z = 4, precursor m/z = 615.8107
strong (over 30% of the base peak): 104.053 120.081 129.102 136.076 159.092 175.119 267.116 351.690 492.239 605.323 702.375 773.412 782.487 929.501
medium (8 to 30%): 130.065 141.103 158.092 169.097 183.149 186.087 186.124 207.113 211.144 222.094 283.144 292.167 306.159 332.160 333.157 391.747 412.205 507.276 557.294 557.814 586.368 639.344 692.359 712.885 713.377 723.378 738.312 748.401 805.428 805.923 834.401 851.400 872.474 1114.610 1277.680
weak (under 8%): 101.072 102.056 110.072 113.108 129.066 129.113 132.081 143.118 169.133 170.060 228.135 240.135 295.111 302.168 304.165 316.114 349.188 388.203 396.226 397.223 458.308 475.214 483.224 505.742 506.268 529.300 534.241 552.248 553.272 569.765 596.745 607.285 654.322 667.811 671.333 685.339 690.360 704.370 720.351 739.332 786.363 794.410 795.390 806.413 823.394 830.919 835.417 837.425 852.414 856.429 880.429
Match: MYKEEGLNAFYK[Carbamidomethyl]GVAPLWMR
Match confidence: high
Alternative assignments: none
Modifications: carbamidomethylation on K12 | Molecular formula: C114H170N28O29S2 | Bond coverage: 16 of 19 | From protein: Solute carrier family 25 member 3 (Slc25a3, Q8VEM8) | Observed mass: 2459.214 Da
Peak identities:
ion	m/z
y5	702.375
y3	492.239
y8	929.501
Imm-F	120.081
Imm-W	159.092
Imm-Y	136.076
a2	267.116
y4	605.323
Imm-M	104.053
y6	773.412
y5(2+)	351.690
y1	175.119
y9(2+)	557.814
int. AP	169.097
int. PL-28	183.149
y2	306.159
int. AP-28	141.103
y12(2+)	748.401
b6	738.312
y11(2+)	712.885
y9	1114.610
y10(2+)	639.344
y7	872.474
int. NAF	333.157
b7	851.400
y1-17	158.092
int. YK	292.167
int. NA	186.087
int. PL	211.144
y10	1277.680
b13-17(2+)	786.363
y3-17	475.214
y11-17(2+)	704.370
b2	295.111
int. YK[Carbamidomethyl]	349.188
b4	552.248
Imm-E	102.056
b4-18	534.241
b8(2+)	483.224
Imm-R	129.113
int. LN	228.135
int. EEG	316.114
int. PLW	397.223

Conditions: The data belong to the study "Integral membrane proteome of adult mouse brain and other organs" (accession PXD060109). Organism: Mus musculus. Experimental condition: genotype: wild type; material: heart; extract: integral membrane fraction (carbonate-extracted); time: adult. Protein cleavage by trypsin.